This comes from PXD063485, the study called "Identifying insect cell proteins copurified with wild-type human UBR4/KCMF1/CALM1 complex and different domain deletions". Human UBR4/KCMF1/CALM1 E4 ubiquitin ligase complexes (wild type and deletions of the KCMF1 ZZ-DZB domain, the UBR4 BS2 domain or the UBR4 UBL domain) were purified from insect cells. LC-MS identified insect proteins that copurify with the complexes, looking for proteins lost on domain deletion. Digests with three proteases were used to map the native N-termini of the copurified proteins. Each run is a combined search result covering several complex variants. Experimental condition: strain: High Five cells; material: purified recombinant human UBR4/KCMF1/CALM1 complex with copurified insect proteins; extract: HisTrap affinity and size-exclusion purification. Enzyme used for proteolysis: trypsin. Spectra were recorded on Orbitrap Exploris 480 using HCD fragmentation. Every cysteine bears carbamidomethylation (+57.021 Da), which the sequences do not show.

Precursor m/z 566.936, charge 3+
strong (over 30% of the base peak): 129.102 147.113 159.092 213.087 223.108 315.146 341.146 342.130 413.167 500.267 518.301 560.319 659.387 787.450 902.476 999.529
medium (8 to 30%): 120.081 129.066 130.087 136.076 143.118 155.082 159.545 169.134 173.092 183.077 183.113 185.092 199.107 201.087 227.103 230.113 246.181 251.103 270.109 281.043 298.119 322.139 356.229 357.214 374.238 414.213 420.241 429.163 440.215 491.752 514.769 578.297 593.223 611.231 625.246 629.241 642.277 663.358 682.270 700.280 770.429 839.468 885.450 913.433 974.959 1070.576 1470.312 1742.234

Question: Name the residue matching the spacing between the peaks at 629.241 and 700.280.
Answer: Observed difference: 71.039. Matching residue: alanine (A). Residue mass: 71.037.

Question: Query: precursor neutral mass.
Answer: With 1.00728 as the proton mass, (m/z − 1.00728) × 3 = 1697.786 Da.

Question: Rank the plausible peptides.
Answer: EASPEDAPDQVWQVK, probability 99%

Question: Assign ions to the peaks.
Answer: y1 147.113, y2 246.181, y3 374.238, y4 560.319, y5 659.387, y6 787.450, y7 902.476, y8 999.529, y8++ 500.267, y9 1070.576, b2 201.087, b6 629.241, b7 700.280, y1-H2O 129.102, y1-NH3 130.087, y3-H2O 356.229, y3-NH3 357.214, y6-NH3 770.429, y7-NH3 885.450, y8-NH3++ 491.752, b2-H2O 183.077, b3-H2O 270.109, b6-H2O 611.231, b7-H2O 682.270, a2 173.092, int(SP) 185.092, int(PE-CO) 199.107, int(PD) 213.087, int(PE) 227.103, int(WQ) 315.146, int(PDQ) 341.146, int(PED) 342.130, int(PEDA) 413.167, int(QVW) 414.213, int(SPED) 429.163, int(PDQV) 440.215, int(PEDAPD) 625.246, immonium W 159.092

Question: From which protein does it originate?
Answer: Venom dipeptidyl peptidase 4 (LOC113501552, A0A7E5WD01), residues 70 to 84.